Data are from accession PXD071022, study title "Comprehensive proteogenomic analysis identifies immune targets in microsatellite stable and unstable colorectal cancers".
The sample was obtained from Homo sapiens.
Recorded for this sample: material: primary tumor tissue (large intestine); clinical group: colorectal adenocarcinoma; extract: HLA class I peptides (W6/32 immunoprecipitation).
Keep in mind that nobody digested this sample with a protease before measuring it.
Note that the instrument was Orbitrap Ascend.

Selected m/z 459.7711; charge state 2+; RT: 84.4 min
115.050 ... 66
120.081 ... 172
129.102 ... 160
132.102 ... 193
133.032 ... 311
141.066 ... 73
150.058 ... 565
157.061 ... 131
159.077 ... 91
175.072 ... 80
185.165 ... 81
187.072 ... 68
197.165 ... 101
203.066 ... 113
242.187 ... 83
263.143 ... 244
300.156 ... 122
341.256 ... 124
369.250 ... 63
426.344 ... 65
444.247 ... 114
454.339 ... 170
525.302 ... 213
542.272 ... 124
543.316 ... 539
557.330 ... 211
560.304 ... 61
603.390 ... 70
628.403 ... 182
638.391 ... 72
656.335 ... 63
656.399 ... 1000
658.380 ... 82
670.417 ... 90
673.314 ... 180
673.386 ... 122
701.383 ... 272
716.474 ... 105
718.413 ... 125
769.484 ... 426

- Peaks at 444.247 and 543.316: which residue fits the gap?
  Gap: 99.069 | Match: valine (V) | Residue mass: 99.068

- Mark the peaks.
  150.058 is y1+ +M; 263.143 is y2+ +L; 603.390 is y5+ +KVI; 716.474 is y6+ +L; 203.066 is b2+ +SD; 444.247 is b4+ +LK; 543.316 is b5+ +V; 656.399 is b6+ +I; 769.484 is b7+ +L; 525.302 is b5-H2O+; 638.391 is b6-H2O+; 175.072 is a2+; 628.403 is a6+; 242.187 is internal-LK; 341.256 is internal-LKV; 454.339 is internal-LKVI

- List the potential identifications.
  SDLKVILM - 99%